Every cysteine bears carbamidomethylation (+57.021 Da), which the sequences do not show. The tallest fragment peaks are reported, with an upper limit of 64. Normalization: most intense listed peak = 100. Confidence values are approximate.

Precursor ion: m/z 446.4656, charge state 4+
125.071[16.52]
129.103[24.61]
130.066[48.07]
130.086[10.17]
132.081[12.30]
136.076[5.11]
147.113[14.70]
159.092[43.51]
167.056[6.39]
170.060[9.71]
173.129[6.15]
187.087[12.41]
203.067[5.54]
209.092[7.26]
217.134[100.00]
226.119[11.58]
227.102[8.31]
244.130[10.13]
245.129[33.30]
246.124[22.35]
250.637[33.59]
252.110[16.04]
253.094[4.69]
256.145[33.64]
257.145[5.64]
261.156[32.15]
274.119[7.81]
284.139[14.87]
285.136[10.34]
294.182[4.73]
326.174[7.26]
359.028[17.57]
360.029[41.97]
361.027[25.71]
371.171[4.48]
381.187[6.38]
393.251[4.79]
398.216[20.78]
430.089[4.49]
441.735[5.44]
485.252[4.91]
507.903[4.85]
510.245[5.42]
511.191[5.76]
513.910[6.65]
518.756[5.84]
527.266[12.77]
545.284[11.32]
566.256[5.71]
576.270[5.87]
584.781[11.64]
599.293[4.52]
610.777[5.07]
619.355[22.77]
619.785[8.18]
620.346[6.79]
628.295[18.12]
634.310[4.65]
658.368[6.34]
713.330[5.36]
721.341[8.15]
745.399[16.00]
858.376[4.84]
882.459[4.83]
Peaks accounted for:
y1 147.113
y2 261.156
y3 398.216
y4 545.284
y5 658.368
y6 745.399
y7 882.459
y7(2+) 441.735
y9(2+) 527.266
y10(2+) 584.781
y11(2+) 628.295
y12(2+) 721.341
b2 245.129
b11(2+) 619.785
y1-H2O 129.103
y1-NH3 130.086
y2-NH3 244.130
y3-NH3 381.187
y9-NH3(2+) 518.756
y10-NH3(2+) 576.270
b11-H2O(2+) 610.777
a2 217.134
internal SD 203.067
internal WS-CO 246.124
internal NH 252.110
internal PW-CO 256.145
internal WS 274.119
internal PW 284.139
internal FH 285.136
internal PWS 371.171
internal HSLF 485.252
imm(W) 159.092
Best candidate: PFPWSDGNHSLFHNK, probability 0.99
Chemical formula: C83H111N23O22
Theoretical neutral mass: 1781.8274 Da
Cleavages seen: 12 of 14
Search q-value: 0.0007

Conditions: Enzymatic digestion was performed using trypsin. Which fragmentation method? HCD.